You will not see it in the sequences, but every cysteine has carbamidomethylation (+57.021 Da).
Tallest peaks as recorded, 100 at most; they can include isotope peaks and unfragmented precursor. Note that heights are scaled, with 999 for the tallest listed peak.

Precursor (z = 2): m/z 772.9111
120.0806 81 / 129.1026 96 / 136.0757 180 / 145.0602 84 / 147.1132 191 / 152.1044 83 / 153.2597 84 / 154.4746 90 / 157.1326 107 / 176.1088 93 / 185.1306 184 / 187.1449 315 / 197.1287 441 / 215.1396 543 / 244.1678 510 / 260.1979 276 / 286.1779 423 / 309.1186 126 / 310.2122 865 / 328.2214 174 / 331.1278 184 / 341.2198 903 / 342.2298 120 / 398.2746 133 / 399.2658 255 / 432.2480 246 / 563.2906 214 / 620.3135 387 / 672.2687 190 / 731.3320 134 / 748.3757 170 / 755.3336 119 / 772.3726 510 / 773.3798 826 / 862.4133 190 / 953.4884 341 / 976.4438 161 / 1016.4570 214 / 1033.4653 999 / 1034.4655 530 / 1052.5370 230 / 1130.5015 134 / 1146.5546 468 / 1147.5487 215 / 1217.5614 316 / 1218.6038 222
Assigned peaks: 1033.4653: y10 | 310.2122: b3-H2O | 215.1396: b2 | 1034.4655: y10 isotope | 1146.5546: y11 | 197.1287: b2-H2O | 286.1779: int TLA | 620.3135: y6 | 187.1449: a2 | 260.1979: y2 | 399.2658: b4 | 432.2480: y4 | 1147.5487: y11 isotope | 563.2906: y5 | 1016.4570: y10-NH3 | 147.1132: y1 | 862.4133: y8 | 185.1306: int LA | 328.2214: b3 | 748.3757: y7 | 976.4438: y9 | 731.3320: y7-NH3 | 157.1326: int LA-CO | 129.1026: y1-H2O
Candidate: LTLAIGNNQGMGDIK, probability 99%
Modified residues: none; Chemical formula: C65H113N19O22S; Mass error: +3.1 ppm; Cleavages seen: 12 of 14; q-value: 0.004; Measured neutral mass: 1543.808 Da

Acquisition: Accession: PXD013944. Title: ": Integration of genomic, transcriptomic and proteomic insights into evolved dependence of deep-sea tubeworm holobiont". Metaproteomic profiling of the symbiont-bearing trophosome of a methane-seep tubeworm, integrated with symbiont genome and holobiont transcriptome data, to study host-symbiont interdependence. Trophosome tissue from three individuals served as replicates; there are no experimental treatment groups. Experimental condition: organism: Paraescarpia echinospica with endosymbiont; material: trophosome; setting: deep-sea cold seep. Protease: trypsin. The instrument used was LTQ Orbitrap.